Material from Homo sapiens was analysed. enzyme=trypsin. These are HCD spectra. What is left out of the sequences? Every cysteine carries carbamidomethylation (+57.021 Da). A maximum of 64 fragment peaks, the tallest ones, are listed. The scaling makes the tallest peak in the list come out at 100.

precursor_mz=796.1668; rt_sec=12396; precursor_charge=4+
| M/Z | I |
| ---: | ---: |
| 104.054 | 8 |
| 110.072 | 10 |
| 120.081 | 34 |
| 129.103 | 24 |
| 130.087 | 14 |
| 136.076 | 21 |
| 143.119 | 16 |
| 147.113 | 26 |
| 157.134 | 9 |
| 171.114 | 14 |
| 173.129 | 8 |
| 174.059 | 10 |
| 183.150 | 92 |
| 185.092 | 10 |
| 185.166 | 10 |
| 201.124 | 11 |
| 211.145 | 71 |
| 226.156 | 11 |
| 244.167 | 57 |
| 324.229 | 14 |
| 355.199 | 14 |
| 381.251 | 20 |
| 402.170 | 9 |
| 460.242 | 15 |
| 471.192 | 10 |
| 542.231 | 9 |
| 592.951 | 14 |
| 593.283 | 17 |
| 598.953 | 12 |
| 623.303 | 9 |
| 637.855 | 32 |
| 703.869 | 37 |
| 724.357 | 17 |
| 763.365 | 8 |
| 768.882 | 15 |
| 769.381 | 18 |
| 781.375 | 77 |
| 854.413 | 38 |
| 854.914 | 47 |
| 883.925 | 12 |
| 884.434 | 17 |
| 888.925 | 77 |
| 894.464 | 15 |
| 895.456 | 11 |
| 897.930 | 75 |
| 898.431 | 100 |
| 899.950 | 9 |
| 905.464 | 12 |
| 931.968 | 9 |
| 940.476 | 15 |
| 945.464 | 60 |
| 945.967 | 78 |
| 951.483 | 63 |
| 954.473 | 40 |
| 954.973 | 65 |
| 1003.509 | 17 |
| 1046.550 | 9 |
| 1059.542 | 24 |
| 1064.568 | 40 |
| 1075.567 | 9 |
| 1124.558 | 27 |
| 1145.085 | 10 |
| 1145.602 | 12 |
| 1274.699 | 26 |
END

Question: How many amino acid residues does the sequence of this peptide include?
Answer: Its length is 30 residues.

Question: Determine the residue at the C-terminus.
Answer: Lysine, written K.

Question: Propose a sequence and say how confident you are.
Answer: [Acetyl]-MDLSAASHRIPLSDGNSIPIIGLGTYSEPK
Est. probability: 0.99
Other possibilities: nothing close

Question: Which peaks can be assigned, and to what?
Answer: 147.113 y1 +K; 244.167 y2 +P; 460.242 y4 +SE; 623.303 y5 +Y; 724.357 y6 +T; 781.375 y7 +G; 894.464 y8 +L; 951.483 y9 +G; 1064.568 y10 +I; 1274.699 y12 +PI; 637.855 y12^2; 174.059 b1 +[Acetyl]-M; 402.170 b3 +DL; 1124.558 b10; 768.882 b14^2; 854.413 b16^2 +GN; 897.930 b17^2 +S; 598.953 b17^3; 954.473 b18^2 +I; 1059.542 b20^2 +PI; 129.103 y1-H2O; 130.087 y1-NH3; 226.156 y2-H2O; 355.199 y3-H2O; 763.365 y7-H2O; 1046.550 y10-H2O; 471.192 b4-H2O; 542.231 b5-H2O; 888.925 b17-H2O^2; 945.464 b18-H2O^2; 945.967 b18-NH3^2; 143.119 int. IG-CO; 171.114 int. IG; 173.129 int. LS-CO; 183.150 int. IP-CO; 201.124 int. LS; 211.145 int. IP; 324.229 int. IPL; 381.251 int. PIIG; 104.054 immonium M; 110.072 immonium H; 136.076 immonium Y; 769.381 b14^2+i; 854.914 b16^2+i; 898.431 b17^2+i; 954.973 b18^2+i

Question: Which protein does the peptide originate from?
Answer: Aldo-keto reductase family 1 member D1 (AKR1D1, P51857), residues 1 to 30.

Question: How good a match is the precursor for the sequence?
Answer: m/z (calc) = 796.1604; error = +8.0 ppm.